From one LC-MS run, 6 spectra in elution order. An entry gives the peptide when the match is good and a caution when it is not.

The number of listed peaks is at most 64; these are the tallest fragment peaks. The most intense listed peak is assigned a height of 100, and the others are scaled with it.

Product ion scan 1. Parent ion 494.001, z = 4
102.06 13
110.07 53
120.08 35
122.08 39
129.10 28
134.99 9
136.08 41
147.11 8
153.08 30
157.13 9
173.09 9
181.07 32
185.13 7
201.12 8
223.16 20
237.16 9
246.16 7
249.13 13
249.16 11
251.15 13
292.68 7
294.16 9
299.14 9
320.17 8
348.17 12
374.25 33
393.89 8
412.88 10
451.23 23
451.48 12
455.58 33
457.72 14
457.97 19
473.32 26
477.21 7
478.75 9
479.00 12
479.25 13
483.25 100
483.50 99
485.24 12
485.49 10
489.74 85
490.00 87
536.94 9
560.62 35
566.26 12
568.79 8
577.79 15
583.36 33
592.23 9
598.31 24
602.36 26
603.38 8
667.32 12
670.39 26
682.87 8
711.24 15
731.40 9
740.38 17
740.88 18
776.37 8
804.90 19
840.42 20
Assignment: [Carbamyl]-HIAEDADRKYEEVARK, high, 99%
Fragment ions: 147.11 y1; 374.25 y3; 473.32 y4; 237.16 y4²⁺; 602.36 y5; 731.40 y6; 682.87 y11²⁺; 455.58 y11³⁺; 740.38 y12²⁺; 804.90 y13²⁺; 536.94 y13³⁺; 840.42 y14²⁺; 560.62 y14³⁺; 598.31 y15³⁺; 181.07 b1; 294.16 b2; 129.10 y1-H2O; 292.68 y5-H2O²⁺; 153.08 a1; 489.74 parent-NH3⁴⁺; 102.06 E immonium; 110.07 H immonium; 136.08 Y immonium; 490.00 parent-NH3⁴⁺ isotope; 740.88 y12²⁺ isotope

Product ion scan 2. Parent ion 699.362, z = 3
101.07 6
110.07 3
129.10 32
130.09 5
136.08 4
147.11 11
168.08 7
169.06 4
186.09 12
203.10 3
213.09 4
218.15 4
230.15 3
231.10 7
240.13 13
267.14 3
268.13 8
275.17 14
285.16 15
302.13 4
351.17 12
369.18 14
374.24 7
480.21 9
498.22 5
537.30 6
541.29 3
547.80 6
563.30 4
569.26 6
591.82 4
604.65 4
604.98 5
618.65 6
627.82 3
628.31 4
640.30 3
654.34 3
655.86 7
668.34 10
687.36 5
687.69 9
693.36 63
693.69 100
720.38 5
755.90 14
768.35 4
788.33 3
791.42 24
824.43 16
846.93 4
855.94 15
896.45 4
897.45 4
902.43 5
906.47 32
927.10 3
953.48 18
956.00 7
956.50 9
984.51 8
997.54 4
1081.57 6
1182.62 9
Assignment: QGVTEAAEKTKEGVMYVGAK, high, 99%
Fragment ions: 147.11 y1; 218.15 y2; 275.17 y3; 374.24 y4; 537.30 y5; 668.34 y6; 824.43 y8; 953.48 y9; 1081.57 y10; 541.29 y10²⁺; 1182.62 y11; 591.82 y11²⁺; 655.86 y12²⁺; 720.38 y13²⁺; 755.90 y14²⁺; 791.42 y15²⁺; 855.94 y16²⁺; 906.47 y17²⁺; 604.65 y17³⁺; 956.00 y18²⁺; 984.51 y19²⁺; 186.09 b2; 285.16 b3; 129.10 y1-H2O; 130.09 y1-NH3; 846.93 y16-H2O²⁺; 897.45 y17-H2O²⁺; 168.08 b2-H2O; 169.06 b2-NH3; 267.14 b3-H2O; 268.13 b3-NH3; 369.18 b4-NH3; 498.22 b5-NH3; 569.26 b6-NH3; 768.35 b8-H2O; 896.45 b9-H2O; 563.30 b11-H2O²⁺; 627.82 b12-H2O²⁺; 628.31 b12-NH3²⁺; 101.07 a1; 693.36 parent-H2O³⁺; 693.69 parent-NH3³⁺; 203.10 internal-TE-CO; 213.09 internal-TE-H2O; 230.15 internal-KT; 231.10 internal-TE; 302.13 internal-TEA; 136.08 Y immonium; 604.98 y17³⁺ isotope; 956.50 y18²⁺ isotope

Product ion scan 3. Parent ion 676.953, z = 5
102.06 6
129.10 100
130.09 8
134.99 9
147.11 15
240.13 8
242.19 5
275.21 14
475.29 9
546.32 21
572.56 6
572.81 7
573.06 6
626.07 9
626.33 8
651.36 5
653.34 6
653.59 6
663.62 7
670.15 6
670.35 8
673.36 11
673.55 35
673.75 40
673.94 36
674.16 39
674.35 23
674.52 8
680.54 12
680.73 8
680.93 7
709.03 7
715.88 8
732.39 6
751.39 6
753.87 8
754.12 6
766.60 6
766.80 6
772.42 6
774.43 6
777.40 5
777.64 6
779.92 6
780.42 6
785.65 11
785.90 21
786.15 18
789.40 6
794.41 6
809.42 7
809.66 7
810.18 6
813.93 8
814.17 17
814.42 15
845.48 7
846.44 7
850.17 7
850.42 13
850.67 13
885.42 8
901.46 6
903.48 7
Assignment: KLKGTEDEVEKYSESVKEAQEKLEQAEKK, fairly high, 90%
Fragment ions: 147.11 y1; 275.21 y2; 475.29 y4; 732.39 y6; 845.48 y7; 651.36 y11²⁺; 715.88 y12²⁺; 751.39 y19³⁺; 794.41 y20³⁺; 242.19 b2; 772.42 b7; 901.46 b8; 129.10 y1-H2O; 130.09 y1-NH3; 673.55 parent-NH3⁵⁺; 102.06 E immonium; 673.75 parent-NH3⁵⁺ isotope

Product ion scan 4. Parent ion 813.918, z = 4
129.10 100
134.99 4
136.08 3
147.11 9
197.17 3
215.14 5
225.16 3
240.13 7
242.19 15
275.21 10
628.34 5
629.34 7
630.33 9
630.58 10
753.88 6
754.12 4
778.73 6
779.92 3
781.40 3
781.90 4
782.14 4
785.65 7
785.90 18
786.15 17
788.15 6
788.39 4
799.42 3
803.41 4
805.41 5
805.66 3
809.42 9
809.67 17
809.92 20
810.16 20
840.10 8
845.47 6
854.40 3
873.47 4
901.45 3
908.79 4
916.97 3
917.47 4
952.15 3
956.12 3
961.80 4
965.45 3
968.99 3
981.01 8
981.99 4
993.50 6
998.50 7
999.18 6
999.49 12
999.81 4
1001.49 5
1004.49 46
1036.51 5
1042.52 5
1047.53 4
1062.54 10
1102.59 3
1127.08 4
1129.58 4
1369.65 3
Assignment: LKGTEDEVEKYSESVKEAQEKLEQAEKK, fairly high, 90%
Fragment ions: 147.11 y1; 275.21 y2; 845.47 y7; 1102.59 y9; 779.92 y13²⁺; 981.01 y17²⁺; 1062.54 y18²⁺; 908.79 y23³⁺; 1004.49 y26³⁺; 785.65 y27⁴⁺; 242.19 b2; 1001.49 b9; 1129.58 b10; 803.41 b21³⁺; 993.50 b26³⁺; 129.10 y1-H2O; 225.16 b2-NH3; 809.42 parent-H2O⁴⁺; 809.67 parent-NH3⁴⁺; 136.08 Y immonium; 785.90 y27⁴⁺ isotope; 786.15 y27⁴⁺ 2nd isotope; 809.92 parent-NH3⁴⁺ isotope; 810.16 parent-NH3⁴⁺ 2nd isotope

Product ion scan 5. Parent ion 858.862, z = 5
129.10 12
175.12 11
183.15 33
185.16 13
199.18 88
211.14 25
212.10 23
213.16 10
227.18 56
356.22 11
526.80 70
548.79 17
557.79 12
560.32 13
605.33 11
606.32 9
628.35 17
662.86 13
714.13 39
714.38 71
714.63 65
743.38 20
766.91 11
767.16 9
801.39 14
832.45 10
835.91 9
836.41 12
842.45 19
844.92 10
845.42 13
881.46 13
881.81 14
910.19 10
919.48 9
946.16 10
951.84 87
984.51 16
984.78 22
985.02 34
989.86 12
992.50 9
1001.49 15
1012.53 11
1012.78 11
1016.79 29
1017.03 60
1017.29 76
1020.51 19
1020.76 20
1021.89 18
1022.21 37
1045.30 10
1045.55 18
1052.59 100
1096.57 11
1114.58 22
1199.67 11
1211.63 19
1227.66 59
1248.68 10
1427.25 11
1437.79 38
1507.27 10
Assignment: LLEGEESRISLPLPNFSSLNLRETNLDSLPLVDTHSKR, fairly high, 90%
Fragment ions: 175.12 y1; 628.35 y5; 743.38 y6; 842.45 y7; 1052.59 y9; 526.80 y9²⁺; 832.45 y22³⁺; 881.46 y23³⁺; 919.48 y24³⁺; 1427.25 y25²⁺; 951.84 y25³⁺; 1021.89 y27³⁺; 227.18 b2; 356.22 b3; 1114.58 b10; 557.79 b10²⁺; 1227.66 b11; 662.86 b12²⁺; 1437.79 b13; 1096.57 b10-H2O; 548.79 b10-H2O²⁺; 605.33 b11-H2O²⁺; 199.18 a2; 1199.67 a11; 183.15 internal-LP-CO; 185.16 internal-LV-CO; 211.14 internal-LP; 212.10 internal-PN; 213.16 internal-LV; 1022.21 y27³⁺ isotope

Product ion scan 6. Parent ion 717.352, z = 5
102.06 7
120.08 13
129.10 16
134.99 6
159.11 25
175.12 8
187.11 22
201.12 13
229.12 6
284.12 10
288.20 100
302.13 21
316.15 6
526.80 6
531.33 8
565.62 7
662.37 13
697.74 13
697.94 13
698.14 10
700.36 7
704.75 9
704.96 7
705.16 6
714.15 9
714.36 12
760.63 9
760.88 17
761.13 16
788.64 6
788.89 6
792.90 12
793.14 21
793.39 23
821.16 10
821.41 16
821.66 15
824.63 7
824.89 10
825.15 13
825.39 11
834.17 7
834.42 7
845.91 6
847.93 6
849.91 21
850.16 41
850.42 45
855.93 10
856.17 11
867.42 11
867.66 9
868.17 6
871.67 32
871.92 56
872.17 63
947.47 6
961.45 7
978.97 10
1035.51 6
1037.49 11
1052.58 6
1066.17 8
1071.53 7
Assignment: VSDLENEAKKQEAAIM[Oxidation]DYNRDIEEIMKDIR, medium, 80% / VSDLENEAKKQEAAIMDYNRDIEEIM[Oxidation]KDIR, very low, 10%
The fragments leave the site open.
Fragment ions, assuming the first: 175.12 y1; 288.20 y2; 531.33 y4; 662.37 y5; 847.93 y13²⁺; 565.62 y13³⁺; 978.97 y15²⁺; 1035.51 y16²⁺; 714.36 y17³⁺; 187.11 b2; 302.13 b3; 284.12 b3-H2O; 159.11 a2; 316.15 internal-SDL; 102.06 E immonium

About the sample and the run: The sample was sourced from Homo sapiens. Recorded for this sample: run type: fraction series; material: ureter tissue; clinical group: healthy; extract: whole tissue protein extract, OFFGel isoelectric focusing prefractionation, tryptic digest; method: Q Exactive, 120 min reversed-phase gradient, DDA; fraction: OFFGel fraction 2. Protease: trypsin. Fragmentation | HCD.